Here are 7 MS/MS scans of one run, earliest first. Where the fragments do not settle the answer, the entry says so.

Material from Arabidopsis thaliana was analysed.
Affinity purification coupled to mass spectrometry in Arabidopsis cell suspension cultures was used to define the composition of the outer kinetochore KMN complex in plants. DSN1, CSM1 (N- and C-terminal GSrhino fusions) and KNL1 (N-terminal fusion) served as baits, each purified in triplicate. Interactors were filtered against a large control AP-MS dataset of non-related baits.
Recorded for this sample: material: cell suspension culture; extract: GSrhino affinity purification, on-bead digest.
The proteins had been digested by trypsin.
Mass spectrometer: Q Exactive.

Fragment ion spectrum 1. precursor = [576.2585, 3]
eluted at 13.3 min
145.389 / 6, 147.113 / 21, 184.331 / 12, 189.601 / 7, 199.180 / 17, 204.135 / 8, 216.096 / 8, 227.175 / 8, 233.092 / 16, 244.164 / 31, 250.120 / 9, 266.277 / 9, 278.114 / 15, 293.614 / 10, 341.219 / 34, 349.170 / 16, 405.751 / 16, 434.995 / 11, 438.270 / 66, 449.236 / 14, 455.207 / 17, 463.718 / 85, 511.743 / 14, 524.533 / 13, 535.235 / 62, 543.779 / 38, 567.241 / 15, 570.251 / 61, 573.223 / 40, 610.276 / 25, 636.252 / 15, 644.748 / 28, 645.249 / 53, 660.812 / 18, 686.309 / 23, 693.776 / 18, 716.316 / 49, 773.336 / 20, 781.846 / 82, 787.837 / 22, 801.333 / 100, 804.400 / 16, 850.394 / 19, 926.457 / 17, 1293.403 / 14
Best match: DRDADIDPNEHSSAGK
Match confidence: 90%
Other candidates: YNQTHYDHDNPPPK with an M+1 precursor [5%]
Different peptides fit this precursor.
Chemical formula: C68H107N23O30 | Bonds covered: 6 of 15 | Order not fixed by the main ion series: D1-D5, P8-H11, S12-A14
Matched peaks under the best match:
m/z 147.11: y1
m/z 204.14: y2
m/z 216.10: int SAG
m/z 278.11: b5-H2O++
m/z 349.17: y7-H2O++
m/z 449.24: y5
m/z 455.21: y9-NH3++
m/z 463.72: y9++
m/z 570.25: precursor-H2O+++
m/z 573.22: b5
m/z 686.31: b6
m/z 773.34: a7
m/z 801.33: b7

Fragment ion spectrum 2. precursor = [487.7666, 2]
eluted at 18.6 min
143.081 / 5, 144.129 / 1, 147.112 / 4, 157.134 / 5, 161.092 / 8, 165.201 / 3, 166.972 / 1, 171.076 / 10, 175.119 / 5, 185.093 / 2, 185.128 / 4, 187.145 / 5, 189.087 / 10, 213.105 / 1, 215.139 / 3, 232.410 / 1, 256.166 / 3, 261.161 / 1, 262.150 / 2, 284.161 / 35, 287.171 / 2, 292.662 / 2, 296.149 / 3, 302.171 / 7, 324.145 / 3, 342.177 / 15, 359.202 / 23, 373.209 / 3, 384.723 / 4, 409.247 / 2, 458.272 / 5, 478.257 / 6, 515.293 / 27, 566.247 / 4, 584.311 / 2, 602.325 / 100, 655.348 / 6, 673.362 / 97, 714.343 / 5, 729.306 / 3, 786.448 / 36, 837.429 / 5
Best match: no peptide assigned

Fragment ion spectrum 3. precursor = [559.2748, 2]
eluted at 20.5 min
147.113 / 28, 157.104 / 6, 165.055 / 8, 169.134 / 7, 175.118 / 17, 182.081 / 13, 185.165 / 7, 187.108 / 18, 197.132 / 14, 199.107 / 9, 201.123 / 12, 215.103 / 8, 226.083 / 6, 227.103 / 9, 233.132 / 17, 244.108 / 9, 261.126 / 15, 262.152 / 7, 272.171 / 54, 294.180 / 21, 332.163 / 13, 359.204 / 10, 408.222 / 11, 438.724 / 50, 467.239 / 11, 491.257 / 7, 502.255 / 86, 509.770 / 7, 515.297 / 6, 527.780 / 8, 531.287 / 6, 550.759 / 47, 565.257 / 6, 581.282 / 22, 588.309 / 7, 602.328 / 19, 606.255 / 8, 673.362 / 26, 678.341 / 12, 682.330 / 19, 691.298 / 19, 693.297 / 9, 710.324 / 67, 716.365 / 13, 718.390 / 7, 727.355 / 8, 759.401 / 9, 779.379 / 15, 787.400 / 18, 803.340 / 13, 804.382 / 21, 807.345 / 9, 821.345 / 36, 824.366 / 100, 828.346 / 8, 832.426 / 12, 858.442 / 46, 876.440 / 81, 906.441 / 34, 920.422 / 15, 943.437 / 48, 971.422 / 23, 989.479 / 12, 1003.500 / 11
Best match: RFYNENFK
Match confidence: 70%
Matched peaks:
m/z 147.11: y1
m/z 294.18: y2
m/z 408.22: y3
m/z 467.24: b3
m/z 550.76: precursor-NH3++
m/z 581.28: b4
m/z 682.33: a5
m/z 693.30: b5-NH3
m/z 710.32: b5
m/z 807.35: b6-NH3
m/z 824.37: b6
m/z 943.44: y7-H2O

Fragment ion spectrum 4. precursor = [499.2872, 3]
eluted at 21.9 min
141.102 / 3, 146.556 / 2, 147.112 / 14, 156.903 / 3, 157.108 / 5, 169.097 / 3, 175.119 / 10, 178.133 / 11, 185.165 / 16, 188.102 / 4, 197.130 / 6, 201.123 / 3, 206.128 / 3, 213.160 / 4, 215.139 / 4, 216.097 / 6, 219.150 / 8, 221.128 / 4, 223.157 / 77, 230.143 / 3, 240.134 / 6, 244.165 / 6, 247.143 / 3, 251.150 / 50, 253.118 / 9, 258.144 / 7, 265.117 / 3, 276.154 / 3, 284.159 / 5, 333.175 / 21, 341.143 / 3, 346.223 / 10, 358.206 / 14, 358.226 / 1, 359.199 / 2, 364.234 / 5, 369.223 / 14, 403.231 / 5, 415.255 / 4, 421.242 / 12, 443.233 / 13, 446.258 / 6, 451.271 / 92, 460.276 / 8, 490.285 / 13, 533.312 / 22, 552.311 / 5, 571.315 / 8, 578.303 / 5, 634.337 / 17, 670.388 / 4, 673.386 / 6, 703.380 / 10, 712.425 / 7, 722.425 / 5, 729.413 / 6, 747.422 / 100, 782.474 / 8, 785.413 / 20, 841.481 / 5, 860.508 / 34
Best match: no peptide assigned
Part of the spectrum fits: HILTSIGEK (2+, m/z 499.29): y1 147.11, b2 251.15, y2 276.15, y3 333.18, b3 364.23, y4 446.26, b5 552.31, y6 634.34, b7 722.43, y7 747.42, y8 860.51

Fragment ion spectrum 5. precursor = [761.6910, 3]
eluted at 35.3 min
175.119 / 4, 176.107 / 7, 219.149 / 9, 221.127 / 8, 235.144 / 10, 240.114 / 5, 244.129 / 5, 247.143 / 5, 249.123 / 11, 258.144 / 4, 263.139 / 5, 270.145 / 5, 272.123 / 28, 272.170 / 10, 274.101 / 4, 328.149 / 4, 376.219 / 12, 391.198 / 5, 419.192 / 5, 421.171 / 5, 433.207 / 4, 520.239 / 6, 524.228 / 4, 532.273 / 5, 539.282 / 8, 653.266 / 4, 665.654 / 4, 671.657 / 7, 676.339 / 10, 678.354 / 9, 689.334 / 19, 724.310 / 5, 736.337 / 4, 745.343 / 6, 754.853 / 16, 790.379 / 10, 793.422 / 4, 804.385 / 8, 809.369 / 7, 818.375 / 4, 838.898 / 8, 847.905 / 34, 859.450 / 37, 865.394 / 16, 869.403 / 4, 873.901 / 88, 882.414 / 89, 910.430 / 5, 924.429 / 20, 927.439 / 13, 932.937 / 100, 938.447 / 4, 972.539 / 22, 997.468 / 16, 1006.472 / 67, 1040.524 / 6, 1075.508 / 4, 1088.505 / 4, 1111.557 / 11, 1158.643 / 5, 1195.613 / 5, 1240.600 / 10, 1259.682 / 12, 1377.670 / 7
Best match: no reliable match

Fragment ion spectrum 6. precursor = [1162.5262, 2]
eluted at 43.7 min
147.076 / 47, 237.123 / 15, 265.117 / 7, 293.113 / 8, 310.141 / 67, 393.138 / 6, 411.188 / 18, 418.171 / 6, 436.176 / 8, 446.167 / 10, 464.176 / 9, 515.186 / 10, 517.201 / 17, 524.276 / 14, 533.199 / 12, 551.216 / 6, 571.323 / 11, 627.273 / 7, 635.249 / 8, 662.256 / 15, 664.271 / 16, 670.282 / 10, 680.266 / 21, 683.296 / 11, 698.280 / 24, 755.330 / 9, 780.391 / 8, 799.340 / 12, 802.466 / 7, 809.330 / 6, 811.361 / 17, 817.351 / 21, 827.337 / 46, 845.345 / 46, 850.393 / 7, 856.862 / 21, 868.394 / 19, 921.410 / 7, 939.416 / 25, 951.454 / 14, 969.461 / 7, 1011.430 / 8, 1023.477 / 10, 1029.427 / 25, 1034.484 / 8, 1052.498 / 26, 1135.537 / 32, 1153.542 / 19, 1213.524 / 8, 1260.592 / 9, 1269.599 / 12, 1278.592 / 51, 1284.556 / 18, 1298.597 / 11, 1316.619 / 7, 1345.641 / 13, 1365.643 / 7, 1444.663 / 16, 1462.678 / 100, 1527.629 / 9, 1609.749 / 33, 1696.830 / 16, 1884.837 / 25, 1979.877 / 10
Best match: no confident match

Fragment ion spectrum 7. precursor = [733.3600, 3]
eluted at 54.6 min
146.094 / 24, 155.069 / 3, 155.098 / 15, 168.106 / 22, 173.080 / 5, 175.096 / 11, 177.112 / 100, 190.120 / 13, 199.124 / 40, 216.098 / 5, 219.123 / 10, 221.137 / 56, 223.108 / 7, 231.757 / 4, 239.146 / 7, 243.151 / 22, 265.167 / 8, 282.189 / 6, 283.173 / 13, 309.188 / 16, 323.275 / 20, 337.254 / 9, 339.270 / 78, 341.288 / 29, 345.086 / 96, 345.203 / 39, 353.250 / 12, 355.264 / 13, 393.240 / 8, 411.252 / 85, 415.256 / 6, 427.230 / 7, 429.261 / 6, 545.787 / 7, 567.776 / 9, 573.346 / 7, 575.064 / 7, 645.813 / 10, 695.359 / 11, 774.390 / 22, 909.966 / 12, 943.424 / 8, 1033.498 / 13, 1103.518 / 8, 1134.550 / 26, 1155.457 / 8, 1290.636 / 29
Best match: unassigned